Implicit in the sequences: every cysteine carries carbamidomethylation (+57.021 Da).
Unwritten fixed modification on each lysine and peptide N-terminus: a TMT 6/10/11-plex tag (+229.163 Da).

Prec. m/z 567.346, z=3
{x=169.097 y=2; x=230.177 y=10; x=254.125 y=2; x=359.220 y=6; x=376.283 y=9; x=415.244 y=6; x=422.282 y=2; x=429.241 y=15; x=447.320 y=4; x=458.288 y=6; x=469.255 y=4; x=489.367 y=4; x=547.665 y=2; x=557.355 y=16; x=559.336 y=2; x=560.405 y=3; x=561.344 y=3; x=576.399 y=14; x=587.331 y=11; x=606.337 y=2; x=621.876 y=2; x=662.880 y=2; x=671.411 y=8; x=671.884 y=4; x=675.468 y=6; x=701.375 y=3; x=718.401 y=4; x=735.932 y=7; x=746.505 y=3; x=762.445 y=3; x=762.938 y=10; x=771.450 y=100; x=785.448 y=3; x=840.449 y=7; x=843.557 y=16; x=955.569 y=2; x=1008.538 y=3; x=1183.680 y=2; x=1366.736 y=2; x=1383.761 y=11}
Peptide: EVENRPAVSLK
ID confidence: confident, 99%
Other possibilities: none in contention
Modified residues: only the fixed ones | Chemical formula: C69[13C]8H132N18[15N]2O22 | Theoretical neutral mass: 1699.0034 Da | Matched intensity: 45% | Cleavages seen: 10 of 10 | Neutral mass: 1699.016 Da
Assigned peaks:
ion	m/z
y1	376.28
y2	489.37
y3	576.40
y4	675.47
y5	746.51
y6	843.56
y6^2+	422.28
y8^2+	557.36
y9^2+	621.88
y10^2+	671.41
b1	359.22
b2	458.29
b3	587.33
b4	701.38
b5^2+	429.24
b9^2+	606.34
b10^2+	662.88
b5-17	840.45
b6-17^2+	469.26
b7-17	1008.54
a3	559.34
precursor-18^3+	561.34
internal PA	169.10

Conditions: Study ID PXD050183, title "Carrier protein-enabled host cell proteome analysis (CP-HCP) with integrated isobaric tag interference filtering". The biological source of the sample is Escherichia coli. Recorded for this sample: strain: DH5-alpha; material: cell lysate digest; medium: LB broth. The protein sample was treated with trypsin for digestion. MS2 spectra: HCD, acquired on Orbitrap Fusion.